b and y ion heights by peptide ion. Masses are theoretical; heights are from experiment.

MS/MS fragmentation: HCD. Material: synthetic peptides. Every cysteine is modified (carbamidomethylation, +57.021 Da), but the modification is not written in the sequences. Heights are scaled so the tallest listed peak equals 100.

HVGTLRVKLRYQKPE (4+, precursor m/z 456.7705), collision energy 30
[
	580.843  3 (y9(2+))
	563.005  100 (y14(3+))
	529.982  90 (y13(3+))
	527.323  55 (b13(3+))
	508.288  10 (b5)
	484.625  10 (b12(3+))
	332.698  3 (b6(2+))
	245.113  69 (y2)
	237.135  31 (b2)
	148.060  41 (y1)
]

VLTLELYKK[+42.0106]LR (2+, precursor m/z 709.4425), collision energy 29
[
	1243.766  3 (b10)
	1205.725  50 (y9)
	1130.682  2 (b9)
	1104.678  25 (y8)
	991.594  57 (y7)
	862.551  50 (y6)
	832.482  3 (b7)
	749.467  50 (y5)
	669.418  3 (b6)
	659.908  37 (y10(2+))
	603.366  100 (y9(2+))
	586.404  23 (y4)
	556.334  13 (b5)
	552.842  25 (y8(2+))
	496.300  14 (y7(2+))
	458.309  18 (y3)
	431.779  3 (y6(2+))
	427.292  5 (b4)
	314.207  24 (b3)
	288.203  7 (y2)
	213.160  30 (b2)
	175.119  9 (y1)
]

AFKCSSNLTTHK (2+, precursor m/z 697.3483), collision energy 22
[
	1247.584  6 (b11)
	1175.584  11 (y10)
	1110.525  10 (b10)
	1047.489  81 (y9)
	1009.477  8 (b9)
	908.429  11 (b8)
	887.458  34 (y8)
	800.426  12 (y7)
	713.394  5 (y6)
	681.302  7 (b6)
	661.830  14 (y11(2+))
	624.296  38 (b11(2+))
	599.351  4 (y5)
	594.270  9 (b5)
	588.296  100 (y10(2+))
	524.248  5 (y9(2+))
	507.238  27 (b4)
	486.267  15 (y4)
	385.219  9 (y3)
	347.208  13 (b3)
	284.172  15 (y2)
	219.113  6 (b2)
	147.113  8 (y1)
]

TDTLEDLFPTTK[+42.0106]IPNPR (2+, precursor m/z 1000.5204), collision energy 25
[
	1569.827  2 (y13)
	1517.773  2 (b13)
	1440.785  5 (y12)
	1404.689  1 (b12)
	1325.758  5 (y11)
	1212.674  26 (y10)
	1065.605  100 (y9)
	968.552  2 (y8)
	935.436  18 (b8)
	867.505  3 (y7)
	788.367  14 (b7)
	766.457  4 (y6)
	675.283  8 (b6)
	606.840  1 (y10(2+))
	596.352  8 (y5)
	560.256  4 (b5)
	533.306  1 (y9(2+))
	483.267  30 (y4)
	431.214  2 (b4)
	318.130  4 (b3)
	272.172  4 (y2)
]

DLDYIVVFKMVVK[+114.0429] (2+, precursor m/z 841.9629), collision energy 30
[
	1323.702  13 (b11)
	1176.717  24 (y9)
	1063.633  78 (y8)
	964.565  53 (y7)
	865.496  53 (y6)
	818.429  15 (b7)
	719.361  24 (b6)
	718.428  22 (y5)
	620.293  32 (b5)
	590.333  10 (y4)
	507.209  66 (b4)
	459.293  14 (y3)
	360.224  60 (y2)
	344.145  100 (b3)
	261.156  89 (y1)
	229.118  28 (b2)
]

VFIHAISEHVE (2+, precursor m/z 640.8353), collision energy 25
[
	1034.526  17 (y9)
	921.442  24 (y8)
	897.483  9 (b8)
	784.384  28 (y7)
	713.346  14 (y6)
	681.408  8 (b6)
	600.262  15 (y5)
	591.301  12 (y10(2+))
	568.324  14 (b5)
	567.309  42 (b10(2+))
	517.775  100 (b9(2+))
	513.230  2 (y4)
	497.287  13 (b4)
	461.225  40 (y8(2+))
	384.188  7 (y3)
	360.228  3 (b3)
	247.144  19 (b2)
	148.060  7 (y1)
]

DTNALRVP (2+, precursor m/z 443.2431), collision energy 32
[
	669.404  59 (y6)
	555.361  57 (y5)
	484.324  100 (y4)
	402.162  13 (b4)
	371.240  70 (y3)
	331.125  12 (b3)
	217.082  14 (b2)
	215.139  7 (y2)
	116.071  3 (y1)
]

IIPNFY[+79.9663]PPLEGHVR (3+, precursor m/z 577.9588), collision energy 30
[
	1294.598  9 (y10)
	1147.530  13 (y9)
	904.500  100 (y8)
	807.447  22 (y7)
	753.350  56 (y12(2+))
	710.394  13 (y6)
	704.824  8 (y11(2+))
	647.803  9 (y10(2+))
	597.310  71 (y5)
	574.268  10 (y9(2+))
	468.268  43 (y4)
	452.754  75 (y8(2+))
	411.246  8 (y3)
	404.227  10 (y7(2+))
	299.159  8 (y5(2+))
	274.187  2 (y2)
	234.638  9 (y4(2+))
	227.175  21 (b2)
	175.119  10 (y1)
]

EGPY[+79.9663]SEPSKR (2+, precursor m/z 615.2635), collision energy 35
[
	1043.456  4 (y8)
	946.403  12 (y7)
	703.373  31 (y6)
	616.341  12 (y5)
	614.186  1 (b5)
	550.742  15 (y9(2+))
	522.232  100 (y8(2+))
	487.299  65 (y4)
	473.705  2 (y7(2+))
	390.246  4 (y3)
	303.214  3 (y2)
	175.119  15 (y1)
]

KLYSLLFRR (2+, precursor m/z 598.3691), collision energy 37
[
	1067.636  9 (y8)
	1021.619  8 (b8)
	954.552  24 (y7)
	791.489  15 (y6)
	605.366  4 (b5)
	591.373  7 (y4)
	534.322  14 (y8(2+))
	492.282  6 (b4)
	478.288  11 (y3)
	477.780  15 (y7(2+))
	405.250  4 (b3)
	242.186  6 (b2)
	175.119  100 (y1)
]

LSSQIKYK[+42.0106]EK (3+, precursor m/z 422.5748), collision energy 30
[
	978.562  4 (y7)
	850.503  23 (y6)
	737.419  33 (y5)
	609.324  29 (y4)
	576.817  100 (y9(2+))
	560.306  3 (b9(2+))
	533.301  34 (y8(2+))
	489.785  5 (y7(2+))
	446.261  10 (y3)
	425.755  4 (y6(2+))
	416.214  5 (b4)
	369.213  2 (y5(2+))
	276.155  5 (y2)
	201.123  5 (b2)
	147.113  11 (y1)
]

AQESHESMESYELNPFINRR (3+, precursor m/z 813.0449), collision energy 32
[
	1408.532  3 (b12)
	1119.516  64 (y18(2+))
	1116.426  6 (b10)
	1054.995  48 (y17(2+))
	1029.394  6 (b9)
	1011.479  52 (y16(2+))
	942.949  100 (y15(2+))
	916.511  3 (y7)
	878.428  97 (y14(2+))
	834.912  21 (y13(2+))
	802.468  6 (y6)
	704.870  27 (y11(2+))
	682.279  21 (b6)
	661.354  6 (y10(2+))
	553.237  12 (b5)
	515.301  21 (y8(2+))
	458.759  6 (y7(2+))
	416.178  3 (b4)
	401.738  18 (y6(2+))
	329.146  15 (b3)
	200.103  58 (b2)
	175.119  12 (y1)
]